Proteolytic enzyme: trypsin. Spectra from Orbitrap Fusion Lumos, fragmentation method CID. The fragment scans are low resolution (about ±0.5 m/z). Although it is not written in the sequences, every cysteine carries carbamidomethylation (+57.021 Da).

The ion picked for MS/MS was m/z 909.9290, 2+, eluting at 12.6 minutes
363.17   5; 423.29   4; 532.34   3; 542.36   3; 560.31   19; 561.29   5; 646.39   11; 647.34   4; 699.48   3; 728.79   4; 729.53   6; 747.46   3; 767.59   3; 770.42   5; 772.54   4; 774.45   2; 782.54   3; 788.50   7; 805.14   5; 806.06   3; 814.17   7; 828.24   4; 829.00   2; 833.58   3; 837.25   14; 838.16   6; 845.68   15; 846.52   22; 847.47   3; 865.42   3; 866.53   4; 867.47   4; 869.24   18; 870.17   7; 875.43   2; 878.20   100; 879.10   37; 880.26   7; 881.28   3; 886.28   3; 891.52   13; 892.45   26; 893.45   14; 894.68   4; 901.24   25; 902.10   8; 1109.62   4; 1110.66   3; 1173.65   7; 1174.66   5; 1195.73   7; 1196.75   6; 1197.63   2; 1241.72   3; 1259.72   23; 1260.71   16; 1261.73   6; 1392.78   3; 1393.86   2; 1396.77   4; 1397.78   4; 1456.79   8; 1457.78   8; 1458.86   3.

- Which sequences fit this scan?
  1) PGMHHPIQM(ox)KPADSEK: almost certain, 99%

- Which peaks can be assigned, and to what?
  - 363.17: y3
- 423.29: b4
- 542.36: b5-H2O
- 560.31: b5
- 561.29: b5 13C
- 646.39: y6
- 647.34: y6 13C
- 767.59: y13²⁺
- 770.42: b7
- 774.45: y7
- 837.25: b15²⁺
- 901.24: prec-H2O²⁺
- 1173.65: b10
- 1174.66: b10 13C
- 1241.72: y11-H2O
- 1259.72: y11
- 1260.71: y11 13C
- 1396.77: y12
- 1397.78: y12 13C
- 1456.79: b13
- 1457.78: b13 13C